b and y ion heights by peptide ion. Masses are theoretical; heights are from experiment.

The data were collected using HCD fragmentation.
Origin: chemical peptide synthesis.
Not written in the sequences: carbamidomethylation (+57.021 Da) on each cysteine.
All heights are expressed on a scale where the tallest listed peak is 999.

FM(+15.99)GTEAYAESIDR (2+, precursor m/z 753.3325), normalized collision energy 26
175.1190  101 <y1>
290.1459  56 <y2>
295.1111  337 <b2>
352.1326  90 <b3>
403.2299  56 <y3>
453.1802  90 <b4>
490.2620  168 <y4>
582.2228  56 <b5>
619.3046  146 <y5>
653.2599  56 <b6>
679.7983  135 <y12++>
690.3417  359 <y6>
816.3232  45 <b7>
853.4050  427 <y7>
887.3604  11 <b8>
924.4421  359 <y8>
1016.4030  34 <b9>
1053.4847  292 <y9>
1154.5323  112 <y10>
1211.5538  999 <y11>

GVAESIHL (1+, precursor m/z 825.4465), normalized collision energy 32
228.1343  50 <b3>
269.1608  999 <y2>
357.1768  50 <b4>
382.2449  110 <y3>
444.2089  70 <b5>
469.2769  120 <y4>
669.3566  70 <y6>
694.3519  200 <b7>

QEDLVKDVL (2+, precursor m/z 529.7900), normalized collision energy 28
132.1019  999 <y1>
231.1703  207 <y2>
258.1085  276 <b2>
373.1354  115 <b3>
414.7085  92 <b7++>
464.2427  184 <b8++>
474.2922  976 <y4>
486.2195  138 <b4>
573.3607  712 <y5>
585.2878  138 <b5>
686.4447  149 <y6>
801.4716  517 <y7>
828.4098  195 <b7>
927.4782  161 <b8>
930.5142  92 <y8>

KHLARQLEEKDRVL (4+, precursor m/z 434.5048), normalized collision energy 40
132.1019  132 <y1>
231.1703  75 <y2>
266.1612  75 <b2>
315.7003  57 <y5++>
367.7246  57 <b6++>
380.2216  38 <y6++>
387.2714  584 <y3>
424.2667  57 <b7++>
452.9247  75 <y11+++>
488.7880  38 <b8++>
490.6193  75 <y12+++>
501.2849  19 <y8++>
502.2984  999 <y4>
536.3057  434 <y13+++>
553.3093  38 <b9++>
630.3933  377 <y5>
643.3647  57 <y10++>
678.8834  848 <y11++>
735.4254  679 <y12++>
759.4359  226 <y6>
888.4785  113 <y7>
1001.5626  38 <y8>
1129.6212  19 <y9>

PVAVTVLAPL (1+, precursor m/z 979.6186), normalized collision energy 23
229.1547  20 <y2>
268.1656  50 <b3>
367.2340  200 <b4>
413.2758  10 <y4>
468.2816  100 <b5>
567.3501  250 <b6>
613.3920  20 <y6>
680.4341  430 <b7>
751.4713  999 <b8>
848.5240  20 <b9>

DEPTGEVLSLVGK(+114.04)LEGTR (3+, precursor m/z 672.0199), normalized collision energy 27
175.1190  19 <y1>
245.0768  269 <b2>
333.1881  96 <y3>
409.2299  38 <y6++>
437.7407  96 <y7++>
462.2307  96 <y4>
487.2749  77 <y8++>
543.8170  19 <y9++>
575.3148  134 <y5>
587.3329  58 <y10++>
643.8750  58 <y11++>
693.4092  58 <y12++>
786.4412  192 <y14++>
817.4526  58 <y6>
836.9650  154 <y15++>
874.4741  384 <y7>
885.4915  999 <y16++>
973.5425  134 <y8>
1086.6266  38 <y9>
1173.6586  77 <y10>
1286.7427  38 <y11>

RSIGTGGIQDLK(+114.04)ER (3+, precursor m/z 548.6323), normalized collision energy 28
175.1190  60 <y1>
286.6612  30 <b6++>
304.1616  120 <y2>
315.1719  80 <b7++>
330.1954  60 <y4++>
357.2245  30 <b3>
371.7140  60 <b8++>
387.7089  40 <y5++>
414.2459  10 <b4>
435.7432  30 <b9++>
451.7382  110 <y6++>
493.2567  60 <b10++>
508.2802  40 <y7++>
515.2936  60 <b5>
536.7909  10 <y8++>
546.2994  320 <y3>
565.3016  10 <y9++>
572.3151  90 <b6>
629.3365  999 <b7>
659.3835  220 <y4>
670.8677  20 <b12++>
742.4206  500 <b8>
774.4105  639 <y5>
870.4792  60 <b9>
902.4690  490 <y6>
985.5061  120 <b10>
1015.5531  10 <y7>
1098.5902  30 <b11>

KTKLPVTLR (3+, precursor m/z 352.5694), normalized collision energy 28
175.1190  150 <y1>
195.1290  10 <y3++>
230.1499  120 <b2>
284.6945  70 <b5++>
288.2030  110 <y2>
293.1896  290 <y5++>
334.2287  20 <b6++>
349.7316  10 <y6++>
358.2449  40 <b3>
389.2507  999 <y3>
413.7791  20 <y7++>
464.3029  50 <y8++>
471.3289  50 <b4>
488.3191  330 <y4>
585.3719  579 <y5>
698.4559  140 <y6>